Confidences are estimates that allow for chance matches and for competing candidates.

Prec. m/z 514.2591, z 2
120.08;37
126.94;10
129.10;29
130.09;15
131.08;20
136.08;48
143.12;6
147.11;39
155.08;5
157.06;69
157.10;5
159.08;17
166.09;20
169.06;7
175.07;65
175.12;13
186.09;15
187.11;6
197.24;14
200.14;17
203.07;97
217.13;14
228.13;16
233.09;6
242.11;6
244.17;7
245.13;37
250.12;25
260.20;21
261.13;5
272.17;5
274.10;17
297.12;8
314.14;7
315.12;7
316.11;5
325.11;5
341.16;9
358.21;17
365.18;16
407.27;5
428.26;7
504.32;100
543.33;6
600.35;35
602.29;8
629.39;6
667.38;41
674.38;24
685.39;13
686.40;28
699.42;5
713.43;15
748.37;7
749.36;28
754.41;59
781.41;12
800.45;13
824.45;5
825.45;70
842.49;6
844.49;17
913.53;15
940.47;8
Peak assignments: 147.11 is y1 +K; 260.20 is y2 +I; 407.27 is y3 +F; 504.32 is y4 +P; 667.38 is y5 +Y; 754.41 is y6 +S; 825.45 is y7 +A; 940.47 is y8 +D; 203.07 is b2 +SD; 274.10 is b3 +A; 129.10 is y1-H2O; 130.09 is y1-NH3; 175.07 is a2; 131.08 is AS-CO internal; 159.08 is AS internal; 217.13 is PF-CO internal; 245.13 is PF internal; 358.21 is PFI internal; 120.08 is immonium F; 136.08 is immonium Y
Candidate sequences:
#1 SDASYPFIK 0.50
#2 SDASYPFLK 0.50
Mass alone cannot separate the I and L versions.

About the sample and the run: The proteins were cleaved with trypsin. How were the ions fragmented? By HCD.